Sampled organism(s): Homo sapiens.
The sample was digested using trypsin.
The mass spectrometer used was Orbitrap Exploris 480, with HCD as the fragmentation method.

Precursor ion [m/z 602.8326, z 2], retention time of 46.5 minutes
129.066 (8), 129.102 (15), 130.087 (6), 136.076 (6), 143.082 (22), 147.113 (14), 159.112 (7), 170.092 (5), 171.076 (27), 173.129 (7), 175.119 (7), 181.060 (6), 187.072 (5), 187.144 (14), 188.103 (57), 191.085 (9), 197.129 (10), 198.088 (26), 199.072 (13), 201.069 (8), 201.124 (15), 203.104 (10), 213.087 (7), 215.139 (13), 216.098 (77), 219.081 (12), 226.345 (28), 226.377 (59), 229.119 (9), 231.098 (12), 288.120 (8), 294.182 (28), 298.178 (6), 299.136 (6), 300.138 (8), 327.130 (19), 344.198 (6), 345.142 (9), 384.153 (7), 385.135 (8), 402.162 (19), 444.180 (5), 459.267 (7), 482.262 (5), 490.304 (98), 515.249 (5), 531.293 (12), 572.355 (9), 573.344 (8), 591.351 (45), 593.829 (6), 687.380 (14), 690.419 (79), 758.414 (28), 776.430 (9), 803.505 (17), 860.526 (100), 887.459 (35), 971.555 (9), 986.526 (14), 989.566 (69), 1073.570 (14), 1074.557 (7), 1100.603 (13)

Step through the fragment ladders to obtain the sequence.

The neutral mass of the precursor (m/z 602.8326, 2+) is 1203.651 Da.

In the y series, reading runs from the C-terminus and begins at water plus a proton (19.018):
y1 147.113: +128.095 = K
y2 294.182: +147.069 = F
y4 490.304: +196.122 = possibly P + V (order not shown)
y5 591.351: +101.047 = T
y6 690.419: +99.068 = V
y7 803.505: +113.086 = L/I
y8 860.526: +57.021 = G
y9 989.566: +129.040 = E
MH+ minus the last y ion: 215.09 = possibly N + T, or Q + S (order not shown)

Start at 1.007 (a proton) and follow the b series from the N-terminus:
b2 216.098: +215.091 = possibly N + T, or Q + S (order not shown)
b3 345.142: +129.044 = E
b4 402.162: +57.020 = G
b5 515.249: +113.087 = L/I

Sequence with mass gaps: (215.091 Da)EGLVT(196.122 Da)FK. Any L could be I.

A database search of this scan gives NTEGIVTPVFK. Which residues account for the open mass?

215.091: NT, 215.091 by calculation
196.122: PV, 196.121 by calculation
Peptide mass: 1203.650 Da (calculated).

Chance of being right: 99%
Fragment annotation: 129.102 y1-H2O, 130.087 y1-NH3, 147.113 y1, 173.129 internal VT-CO, 187.072 internal EG, 188.103 a2, 197.129 internal PV, 198.088 b2-H2O, 199.072 b2-NH3, 201.124 internal VT, 203.104 internal TE-CO, 213.087 internal TE-H2O, 216.098 b2, 231.098 internal TE, 288.120 internal TEG, 294.182 y2, 298.178 internal VTP, 327.130 b3-H2O, 344.198 internal PVF, 345.142 b3, 384.153 b4-H2O, 385.135 b4-NH3, 402.162 b4, 490.304 y4, 515.249 b5, 573.344 y5-H2O, 591.351 y5, 593.829 parent-H2O++, 690.419 y6, 803.505 y7, 860.526 y8, 971.555 y9-H2O, 989.566 y9
Probably co-isolated: MSVEADINGLR (2+, m/z 602.80): 175.119 y1, 219.081 b2, 459.267 y4, 572.355 y5, 687.380 y6, 758.414 y7, 887.459 y8, 986.526 y9